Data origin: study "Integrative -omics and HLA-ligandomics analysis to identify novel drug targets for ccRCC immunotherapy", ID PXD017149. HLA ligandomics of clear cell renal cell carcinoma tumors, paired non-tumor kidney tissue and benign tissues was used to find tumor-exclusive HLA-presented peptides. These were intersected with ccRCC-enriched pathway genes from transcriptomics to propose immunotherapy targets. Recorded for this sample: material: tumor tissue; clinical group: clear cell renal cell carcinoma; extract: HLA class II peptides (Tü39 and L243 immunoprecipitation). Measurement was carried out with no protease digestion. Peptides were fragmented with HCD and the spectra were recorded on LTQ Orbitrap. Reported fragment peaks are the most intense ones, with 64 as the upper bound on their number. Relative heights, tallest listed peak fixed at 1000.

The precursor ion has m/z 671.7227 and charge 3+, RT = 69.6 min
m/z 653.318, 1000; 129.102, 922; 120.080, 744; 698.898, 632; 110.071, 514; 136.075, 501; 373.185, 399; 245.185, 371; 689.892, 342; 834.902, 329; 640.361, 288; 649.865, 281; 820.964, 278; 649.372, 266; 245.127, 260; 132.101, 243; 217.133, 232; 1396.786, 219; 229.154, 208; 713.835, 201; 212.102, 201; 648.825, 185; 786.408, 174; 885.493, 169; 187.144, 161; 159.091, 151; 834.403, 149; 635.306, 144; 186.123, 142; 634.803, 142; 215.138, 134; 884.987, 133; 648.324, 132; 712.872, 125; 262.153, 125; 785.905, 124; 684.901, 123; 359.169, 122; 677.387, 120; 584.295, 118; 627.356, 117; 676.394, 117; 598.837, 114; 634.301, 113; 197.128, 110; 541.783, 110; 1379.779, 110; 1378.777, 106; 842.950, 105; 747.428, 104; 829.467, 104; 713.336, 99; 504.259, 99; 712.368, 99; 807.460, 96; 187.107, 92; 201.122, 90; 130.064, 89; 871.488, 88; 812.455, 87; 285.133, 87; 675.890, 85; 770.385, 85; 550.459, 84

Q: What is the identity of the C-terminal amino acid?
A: Leucine or isoleucine [L/I].

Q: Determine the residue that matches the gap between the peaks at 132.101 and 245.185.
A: The gap amounts to 113.084; the matching residue is leucine or isoleucine (L/I) at residue mass 113.084.

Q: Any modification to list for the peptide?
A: The answer is no.

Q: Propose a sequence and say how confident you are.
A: KKTLQALEFHTVPFQLL
Probability: 0.99

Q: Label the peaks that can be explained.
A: [(132.101, "y(1)+"), (245.185, "y(2)+"), (129.102, "b(2)++"), (598.837, "b(10)++"), (649.372, "b(11)++"), (1396.786, "b(12)+"), (698.898, "b(12)++"), (747.428, "b(13)++"), (820.964, "b(14)++"), (884.987, "b(15)++"), (640.361, "b(11)-H2O++"), (1378.777, "b(12)-H2O+"), (689.892, "b(12)-H2O++"), (187.144, "TL-CO internal"), (197.128, "VP internal"), (201.122, "TV internal"), (215.138, "TL internal"), (217.133, "PF-CO internal"), (245.127, "PF internal"), (285.133, "FH internal"), (373.185, "PFQ internal"), (110.071, "imm H"), (120.080, "imm F"), (885.493, "b(15)++ iso1"), (1379.779, "b(12)-H2O+ iso1")]

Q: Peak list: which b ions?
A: b2, b10, b11, b12, b13, b14 and b15.

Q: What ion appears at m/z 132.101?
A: The identity of the m/z 132.101 peak is y(1)+: the last residue (L), charge 1+.